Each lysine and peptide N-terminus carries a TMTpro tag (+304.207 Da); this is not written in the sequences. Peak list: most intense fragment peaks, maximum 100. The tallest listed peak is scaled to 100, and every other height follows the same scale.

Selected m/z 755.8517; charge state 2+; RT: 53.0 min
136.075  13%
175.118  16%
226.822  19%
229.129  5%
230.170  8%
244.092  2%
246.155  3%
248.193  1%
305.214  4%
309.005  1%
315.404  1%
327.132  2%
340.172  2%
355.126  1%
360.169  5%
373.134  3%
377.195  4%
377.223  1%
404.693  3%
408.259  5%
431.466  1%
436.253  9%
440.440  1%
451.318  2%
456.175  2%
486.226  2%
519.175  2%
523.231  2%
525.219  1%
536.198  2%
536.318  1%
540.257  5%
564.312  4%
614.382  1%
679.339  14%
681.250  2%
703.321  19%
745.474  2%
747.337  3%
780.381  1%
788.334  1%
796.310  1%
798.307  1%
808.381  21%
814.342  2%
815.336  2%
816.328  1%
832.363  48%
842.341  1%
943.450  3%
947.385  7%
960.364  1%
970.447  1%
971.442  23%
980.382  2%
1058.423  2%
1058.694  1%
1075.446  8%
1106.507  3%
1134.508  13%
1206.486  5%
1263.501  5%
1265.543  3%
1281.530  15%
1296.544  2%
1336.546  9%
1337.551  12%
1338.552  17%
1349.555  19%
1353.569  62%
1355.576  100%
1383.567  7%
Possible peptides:
1) MQDEYYMAR (99%)
Mods: only the fixed ones
Chemical formula: C59[13C]7H100N14[15N]2O20S2
Calculated mass: 1509.6917 Da
Precursor mass error: -1.9 ppm
Bond coverage: 8 of 8
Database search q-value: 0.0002
Observed mass: 1509.689 Da
Order not shown by the fragments: none
Fragment annotation:
* 175.12 = y1
* 246.16 = y2
* 377.20 = y3
* 540.26 = y4
* 703.32 = y5
* 832.36 = y6
* 947.39 = y7
* 1075.45 = y8
* 436.25 = b1
* 564.31 = b2
* 679.34 = b3
* 808.38 = b4
* 971.44 = b5
* 1134.51 = b6
* 1265.54 = b7
* 229.13 = y2-NH3
* 360.17 = y3-NH3
* 523.23 = y4-NH3
* 815.34 = y6-NH3
* 1058.42 = y8-NH3
* 408.26 = a1
* 536.32 = a2
* 780.38 = a4
* 943.45 = a5
* 1106.51 = a6
* 747.34 = p-NH3++
* 244.09 = QD internal
* 327.13 = YY internal
* 355.13 = QDE-H2O internal
* 373.13 = QDE internal
* 456.18 = EYY internal
* 536.20 = QDEY internal
* 136.08 = immonium Y
* 305.21 = whole tag

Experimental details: The protein sample was treated with trypsin for digestion. Instrument: Orbitrap Fusion Lumos.